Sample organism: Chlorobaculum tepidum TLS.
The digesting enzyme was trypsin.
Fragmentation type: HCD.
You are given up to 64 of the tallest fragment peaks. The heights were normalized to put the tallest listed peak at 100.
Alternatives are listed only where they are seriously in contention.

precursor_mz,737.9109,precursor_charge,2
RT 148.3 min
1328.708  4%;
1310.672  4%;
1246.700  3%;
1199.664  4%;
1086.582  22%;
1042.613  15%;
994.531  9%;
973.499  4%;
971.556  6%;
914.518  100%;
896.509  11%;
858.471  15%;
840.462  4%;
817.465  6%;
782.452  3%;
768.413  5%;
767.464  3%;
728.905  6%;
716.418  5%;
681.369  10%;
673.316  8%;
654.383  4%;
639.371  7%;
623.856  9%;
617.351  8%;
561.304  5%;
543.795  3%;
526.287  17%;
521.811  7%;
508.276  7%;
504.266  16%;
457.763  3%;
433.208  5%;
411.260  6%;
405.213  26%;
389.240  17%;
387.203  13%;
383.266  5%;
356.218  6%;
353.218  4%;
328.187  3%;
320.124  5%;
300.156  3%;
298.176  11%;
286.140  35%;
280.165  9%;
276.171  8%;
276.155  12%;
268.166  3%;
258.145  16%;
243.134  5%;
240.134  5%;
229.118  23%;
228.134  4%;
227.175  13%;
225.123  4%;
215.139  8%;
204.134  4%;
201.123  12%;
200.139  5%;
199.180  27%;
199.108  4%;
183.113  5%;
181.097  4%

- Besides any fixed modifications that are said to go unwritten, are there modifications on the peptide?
  No modification to report.

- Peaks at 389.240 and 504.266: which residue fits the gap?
  A gap of 115.026 fits aspartate (D), residue mass 115.027.

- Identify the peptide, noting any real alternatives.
  * LDGFKPTVIDLEK (confidence 99%)

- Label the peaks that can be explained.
  y8 (914.518); b3 (286.140); a4 (405.213); b2 (229.118); b10 (1086.582); int PTVID (526.287); y3 (389.240); a3 (258.145); y4 (504.266); b8 (858.471); y9 (1042.613); y2 (276.155); a2 (201.123); int PTV (298.176); y8-H2O (896.509); y12²⁺ (681.369); y11²⁺ (623.856); int PTV-H2O (280.165); int FK (276.171); int LE-CO (215.139); y5 (617.351); int PTVIDL (639.371); y9²⁺ (521.811); int PTVI (411.260); y7 (817.465); b9 (971.556); p-H2O²⁺ (728.905); y6 (716.418); b5 (561.304); b4 (433.208); int DGF (320.124); int LE (243.134); int PT (199.108); b12 (1328.708); int LE-H2O (225.123); b8-H2O (840.462); b11 (1199.664); int PT-H2O (181.097); y11 (1246.700); b10²⁺ (543.795); int VID (328.187); y8²⁺ (457.763)

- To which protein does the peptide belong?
  Alpha oxoglutarate ferredoxin oxidoreductase, beta subunit (CT0162, Q8KG08), residues 247 to 259.

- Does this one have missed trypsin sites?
  It has none.

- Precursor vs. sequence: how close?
  Compared with the calculated m/z (737.9112), the error amounts to -0.4 ppm.

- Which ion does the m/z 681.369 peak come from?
  For m/z 681.369, the assignment is y12²⁺: the last 12 residues (DGFKPTVIDLEK), charge 2+.